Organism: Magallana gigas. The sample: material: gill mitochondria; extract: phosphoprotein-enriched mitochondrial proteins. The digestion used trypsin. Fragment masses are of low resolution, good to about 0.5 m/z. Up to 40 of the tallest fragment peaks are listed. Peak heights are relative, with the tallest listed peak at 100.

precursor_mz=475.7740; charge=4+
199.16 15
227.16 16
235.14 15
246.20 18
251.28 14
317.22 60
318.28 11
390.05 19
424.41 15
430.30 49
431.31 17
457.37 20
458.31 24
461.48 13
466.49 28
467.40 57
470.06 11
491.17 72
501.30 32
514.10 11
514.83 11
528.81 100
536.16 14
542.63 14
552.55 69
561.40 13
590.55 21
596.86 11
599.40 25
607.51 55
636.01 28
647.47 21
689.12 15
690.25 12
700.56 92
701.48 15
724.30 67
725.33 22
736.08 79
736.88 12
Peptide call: DKLIHPIPIGEGEALAAR
Estimated probability: 0.90
Modified residues: none
Chemical formula: C85H142N24O25
Monoisotopic mass: 1899.0578 Da
Precursor error: +4.8 ppm
Matched intensity: 65%
Cleavages seen: 7 of 17
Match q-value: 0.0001
Assigned peaks: 246.20 is y2 | 317.22 is y3 | 430.30 is y4 | 501.30 is y5 | 251.28 is y5^2+ | 647.47 is y13^2+ | 607.51 is b11^2+ | 636.01 is b12^2+ | 700.56 is b13^2+ | 467.40 is b13^3+ | 736.08 is b14^2+ | 491.17 is b14^3+ | 528.81 is b15^3+ | 552.55 is b16^3+ | 227.16 is b2-NH3 | 542.63 is y11^2+ or b10^2+ | 431.31 is y4 isotope